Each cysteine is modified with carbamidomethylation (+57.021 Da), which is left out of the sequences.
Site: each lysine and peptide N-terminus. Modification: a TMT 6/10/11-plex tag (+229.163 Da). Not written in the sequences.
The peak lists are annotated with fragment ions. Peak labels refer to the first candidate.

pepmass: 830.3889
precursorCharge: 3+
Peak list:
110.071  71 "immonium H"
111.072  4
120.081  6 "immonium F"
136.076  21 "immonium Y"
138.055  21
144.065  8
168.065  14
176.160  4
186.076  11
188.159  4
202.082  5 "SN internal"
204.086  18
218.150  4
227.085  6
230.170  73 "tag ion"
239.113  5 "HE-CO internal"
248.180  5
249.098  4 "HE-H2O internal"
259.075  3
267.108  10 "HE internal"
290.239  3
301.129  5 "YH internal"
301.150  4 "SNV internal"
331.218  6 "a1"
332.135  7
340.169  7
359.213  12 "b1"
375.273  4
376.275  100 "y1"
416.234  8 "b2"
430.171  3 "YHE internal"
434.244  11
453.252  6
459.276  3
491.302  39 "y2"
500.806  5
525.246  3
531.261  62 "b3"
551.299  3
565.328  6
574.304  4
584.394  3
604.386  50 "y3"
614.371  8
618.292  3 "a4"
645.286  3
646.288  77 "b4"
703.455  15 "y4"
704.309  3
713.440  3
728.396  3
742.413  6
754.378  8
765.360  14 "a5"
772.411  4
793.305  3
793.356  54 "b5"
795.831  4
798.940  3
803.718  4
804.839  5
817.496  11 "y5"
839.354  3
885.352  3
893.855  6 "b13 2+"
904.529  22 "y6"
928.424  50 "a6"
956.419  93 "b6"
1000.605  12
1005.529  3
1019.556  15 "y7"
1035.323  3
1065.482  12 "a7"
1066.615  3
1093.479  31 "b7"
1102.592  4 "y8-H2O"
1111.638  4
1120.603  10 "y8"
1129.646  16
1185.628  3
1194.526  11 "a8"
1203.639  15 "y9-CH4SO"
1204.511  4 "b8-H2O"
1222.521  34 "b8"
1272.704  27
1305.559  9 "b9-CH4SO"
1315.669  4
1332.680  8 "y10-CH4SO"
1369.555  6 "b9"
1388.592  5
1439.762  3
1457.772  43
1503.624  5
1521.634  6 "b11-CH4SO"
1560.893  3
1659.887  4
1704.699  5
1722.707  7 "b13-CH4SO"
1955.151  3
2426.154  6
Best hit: EGN[+0.9840]DFYHEM[+15.9949]TDSNVIDK 0.99
Modified residues: deamidation on N3 and oxidation on M9
Error: -0.8 ppm
Intensity explained: 72%
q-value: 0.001
Neutral mass: 2488.145 Da
Order taken from the database: none

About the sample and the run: Peptides were generated by digestion with trypsin. The mass spectrometer was Orbitrap Fusion Lumos.